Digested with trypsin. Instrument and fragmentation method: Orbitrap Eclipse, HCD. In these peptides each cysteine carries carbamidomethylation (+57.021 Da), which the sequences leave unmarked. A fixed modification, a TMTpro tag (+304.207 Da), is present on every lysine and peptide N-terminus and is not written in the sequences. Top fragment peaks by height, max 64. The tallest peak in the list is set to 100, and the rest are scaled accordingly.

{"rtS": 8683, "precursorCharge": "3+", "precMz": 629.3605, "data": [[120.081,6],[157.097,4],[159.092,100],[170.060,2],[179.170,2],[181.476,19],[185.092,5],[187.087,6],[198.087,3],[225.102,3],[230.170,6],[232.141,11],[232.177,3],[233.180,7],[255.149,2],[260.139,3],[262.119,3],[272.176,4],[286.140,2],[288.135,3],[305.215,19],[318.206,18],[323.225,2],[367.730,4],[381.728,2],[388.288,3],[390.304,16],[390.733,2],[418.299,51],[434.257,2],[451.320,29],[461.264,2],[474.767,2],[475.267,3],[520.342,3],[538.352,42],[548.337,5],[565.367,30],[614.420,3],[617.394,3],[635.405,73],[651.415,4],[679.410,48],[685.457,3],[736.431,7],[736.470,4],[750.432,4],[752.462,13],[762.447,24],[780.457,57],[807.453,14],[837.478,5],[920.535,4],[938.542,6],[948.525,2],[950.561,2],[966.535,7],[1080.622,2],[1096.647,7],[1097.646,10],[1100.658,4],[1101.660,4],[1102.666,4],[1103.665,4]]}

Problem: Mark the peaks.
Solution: immonium F = 120.081, internal-PS-CO = 157.097, immonium W = 159.092, internal-PS = 185.092, internal-TW-CO = 260.139, internal-FN = 262.119, internal-LGD = 286.140, internal-TW = 288.135, tag ion = 305.215, y3^2 = 318.206, a1 = 390.304, b1 = 418.299, y1 = 451.320, y2-H2O = 520.342, y2 = 538.352, b2 = 565.367, y3-H2O = 617.394, y3 = 635.405, a3 = 651.415, b3 = 679.410, y4 = 750.432, a4 = 752.462, b4-H2O = 762.447, b4 = 780.457, y5 = 807.453, y6 = 920.535, a5 = 938.542, b5-H2O = 948.525, b5 = 966.535

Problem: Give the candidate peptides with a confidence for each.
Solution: IFNTWLGDPSK, near certain, 99%